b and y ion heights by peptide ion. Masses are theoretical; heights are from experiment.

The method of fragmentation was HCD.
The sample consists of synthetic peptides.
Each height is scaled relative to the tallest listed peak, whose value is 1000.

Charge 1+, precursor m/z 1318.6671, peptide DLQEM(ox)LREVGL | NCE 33
1) 189.123 58 (y2)
2) 229.118 165 (b2)
3) 357.177 325 (b3)
4) 486.219 530 (b4)
5) 573.336 346 (y5)
6) 633.255 308 (b5)
7) 686.420 696 (y6)
8) 746.339 140 (b6)
9) 833.455 332 (y7)
10) 902.440 219 (b7)
11) 962.498 71 (y8)
12) 1031.483 139 (b8)
13) 1090.556 85 (y9)
14) 1187.573 110 (b10)
15) 1203.640 1000 (y10)

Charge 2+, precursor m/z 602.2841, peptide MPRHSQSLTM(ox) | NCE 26
1) 166.053 468 (y1)
2) 267.101 1000 (y2)
3) 369.179 27 (b6^2)
4) 380.185 105 (y3)
5) 385.202 88 (b3)
6) 412.695 147 (b7^2)
7) 467.217 149 (y4)
8) 469.237 372 (b8^2)
9) 488.237 24 (y8^2)
10) 519.761 950 (b9^2)
11) 522.261 139 (b4)
12) 536.764 211 (y9^2)
13) 595.276 90 (y5)
14) 609.293 108 (b5)
15) 682.308 45 (y6)
16) 737.351 329 (b6)
17) 819.367 78 (y7)
18) 824.383 159 (b7)
19) 937.467 958 (b8)
20) 975.468 43 (y8)
21) 1038.515 411 (b9)
22) 1072.520 55 (y9)

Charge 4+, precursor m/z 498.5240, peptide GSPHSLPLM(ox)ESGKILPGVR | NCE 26
1) 145.061 47 (b2)
2) 175.119 37 (y1)
3) 214.634 287 (y4^2)
4) 271.176 21 (y5^2)
5) 274.187 6 (y2)
6) 290.148 19 (b6^2)
7) 331.209 92 (y3)
8) 338.674 235 (b7^2)
9) 379.172 23 (b4)
10) 395.216 70 (b8^2)
11) 401.557 65 (y11^3)
12) 420.277 44 (y8^2)
13) 428.262 1000 (y4)
14) 463.793 155 (y9^2)
15) 466.204 25 (b5)
16) 468.734 92 (b9^2)
17) 471.603 275 (y13^3)
18) 484.250 27 (b14^3)
19) 528.314 454 (y10^2)
20) 533.255 39 (b10^2)
21) 541.346 126 (y5)
22) 576.771 10 (b11^2)
23) 579.289 173 (b6)
24) 583.994 25 (y16^3)
25) 601.832 708 (y11^2)
26) 616.345 176 (y17^3)
27) 654.430 94 (y6)
28) 658.374 110 (y12^2)
29) 669.330 125 (b13^2)
30) 676.341 37 (b7)
31) 706.900 160 (y13^2)
32) 725.872 328 (b14^2)
33) 782.414 78 (b15^2)
34) 789.425 140 (b8)
35) 806.958 35 (y15^2)
36) 839.546 13 (y8)
37) 926.578 20 (y9)
38) 936.461 12 (b9)
39) 1209.557 11 (b12)

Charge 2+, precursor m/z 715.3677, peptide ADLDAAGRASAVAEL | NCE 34
1) 132.102 257 (y1)
2) 187.071 237 (b2)
3) 261.145 132 (y2)
4) 300.155 264 (b3)
5) 332.182 100 (y3)
6) 385.693 28 (b8^2)
7) 415.182 187 (b4)
8) 421.212 24 (b9^2)
9) 431.250 11 (y4)
10) 464.728 95 (b10^2)
11) 486.219 121 (b5)
12) 500.246 75 (b11^2)
13) 549.781 18 (b12^2)
14) 770.379 143 (b8)
15) 816.457 32 (y8)
16) 841.416 69 (b9)
17) 873.479 269 (y9)
18) 928.448 222 (b10)
19) 944.516 283 (y10)
20) 999.485 1000 (b11)
21) 1015.553 224 (y11)
22) 1098.554 586 (b12)
23) 1130.580 207 (y12)
24) 1169.591 456 (b13)
25) 1243.664 28 (y13)
26) 1298.634 132 (b14)

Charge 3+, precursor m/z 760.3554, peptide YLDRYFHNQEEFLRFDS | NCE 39
1) 106.050 79 (y1)
2) 221.077 68 (y2)
3) 277.155 141 (b2)
4) 368.145 35 (y3)
5) 392.182 47 (b3)
6) 498.240 359 (b7^2)
7) 524.246 277 (y4)
8) 548.283 516 (b4)
9) 555.262 488 (b8^2)
10) 619.291 124 (b9^2)
11) 637.330 280 (y5)
12) 683.812 105 (b10^2)
13) 711.346 353 (b5)
14) 748.334 80 (b11^2)
15) 784.399 534 (y6)
16) 858.414 1000 (b6)
17) 913.441 507 (y7)
18) 944.442 34 (y14^2)
19) 995.473 306 (b7)
20) 1001.956 37 (y15^2)
21) 1042.484 373 (y8)
22) 1058.498 55 (y16^2)
23) 1109.516 104 (b8)
24) 1170.543 201 (y9)
25) 1284.585 194 (y10)
26) 1421.644 37 (y11)

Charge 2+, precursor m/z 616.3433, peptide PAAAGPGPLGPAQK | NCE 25
1) 147.113 163 (y1)
2) 169.097 416 (b2)
3) 240.134 609 (b3)
4) 275.171 80 (y2)
5) 311.171 529 (b4)
6) 346.208 14 (y3)
7) 368.193 455 (b5)
8) 432.751 94 (y9^2)
9) 443.261 165 (y4)
10) 461.261 120 (y10^2)
11) 465.246 32 (b6)
12) 496.780 51 (y11^2)
13) 500.283 271 (y5)
14) 522.267 78 (b7)
15) 532.298 211 (y12^2)
16) 567.817 65 (y13^2)
17) 613.367 15 (y6)
18) 710.420 177 (y7)
19) 732.404 204 (b9)
20) 767.441 100 (y8)
21) 789.425 151 (b10)
22) 864.494 1000 (y9)
23) 921.515 954 (y10)
24) 957.515 107 (b12)
25) 992.552 435 (y11)
26) 1063.589 421 (y12)
27) 1085.574 136 (b13)
28) 1134.627 122 (y13)

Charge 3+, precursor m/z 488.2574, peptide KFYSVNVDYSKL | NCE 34
1) 132.102 1000 (y1)
2) 255.650 46 (y4^2)
3) 260.197 429 (y2)
4) 276.171 62 (b2)
5) 347.229 433 (y3)
6) 362.697 22 (y6^2)
7) 439.234 195 (b3)
8) 510.292 490 (y4)
9) 526.266 454 (b4)
10) 602.288 57 (b10^2)
11) 625.319 891 (y5)
12) 625.334 891 (b5)
13) 724.388 141 (y6)
14) 739.377 319 (b6)
15) 838.430 88 (y7)
16) 838.446 88 (b7)

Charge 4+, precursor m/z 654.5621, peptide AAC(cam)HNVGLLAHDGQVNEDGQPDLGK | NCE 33
1) 143.081 73 (b2)
2) 147.113 292 (y1)
3) 159.113 40 (y3^2)
4) 204.134 209 (y2)
5) 265.153 144 (y5^2)
6) 317.218 240 (y3)
7) 355.656 41 (b7^2)
8) 432.245 67 (y4)
9) 529.298 1000 (y5)
10) 554.214 96 (b5)
11) 596.281 72 (b17^3)
12) 630.301 125 (b12^2)
13) 653.282 106 (b6)
14) 654.989 269 (y19^3)
15) 658.812 220 (b13^2)
16) 710.304 146 (b7)
17) 714.378 246 (y7)
18) 722.841 803 (b14^2)
19) 772.375 268 (b15^2)
20) 823.388 188 (b8)
21) 829.397 396 (b16^2)
22) 829.405 396 (y8)
23) 951.432 61 (b18^2)
24) 958.448 116 (y9)
25) 1007.509 146 (b10)

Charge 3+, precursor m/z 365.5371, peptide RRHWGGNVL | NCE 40
1) 132.102 913 (y1)
2) 157.108 70 (b2^2)
3) 225.638 89 (b3^2)
4) 231.170 30 (y2)
5) 313.210 223 (b2)
6) 318.677 60 (b4^2)
7) 347.188 230 (b5^2)
8) 375.699 322 (b6^2)
9) 432.720 1000 (b7^2)
10) 864.434 78 (b7)

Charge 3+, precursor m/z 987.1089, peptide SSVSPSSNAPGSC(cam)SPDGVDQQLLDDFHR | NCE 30
1) 175.071 248 (b2)
2) 175.119 550 (y1)
3) 274.140 222 (b3)
4) 312.178 216 (y2)
5) 361.172 223 (b4)
6) 459.246 579 (y3)
7) 574.273 583 (y4)
8) 689.300 561 (y5)
9) 802.384 678 (y6)
10) 817.369 215 (b9)
11) 827.895 224 (y14^2)
12) 915.468 413 (y7)
13) 1023.453 99 (y18^2)
14) 1043.527 202 (y8)
15) 1071.979 1000 (y19^2)
16) 1171.585 409 (y9)
17) 1286.612 322 (y10)
18) 1300.078 427 (y24^2)
19) 1442.702 289 (y12)
20) 1654.782 224 (y14)

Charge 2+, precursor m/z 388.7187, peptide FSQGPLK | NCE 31
1) 147.113 291 (y1)
2) 235.108 123 (b2)
3) 260.197 42 (y2)
4) 357.250 141 (y3)
5) 414.271 469 (y4)
6) 542.330 185 (y5)
7) 629.362 1000 (y6)

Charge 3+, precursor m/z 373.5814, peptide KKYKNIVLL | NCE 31
1) 129.102 570 (b2^2)
2) 132.102 1000 (y1)
3) 245.186 197 (y2)
4) 257.197 118 (b2)
5) 331.703 59 (b5^2)
6) 388.245 373 (b6^2)
7) 420.261 144 (b3)
8) 437.779 210 (b7^2)
9) 494.321 18 (b8^2)
10) 548.355 94 (b4)
11) 662.398 108 (b5)
12) 775.482 319 (b6)
13) 874.551 125 (b7)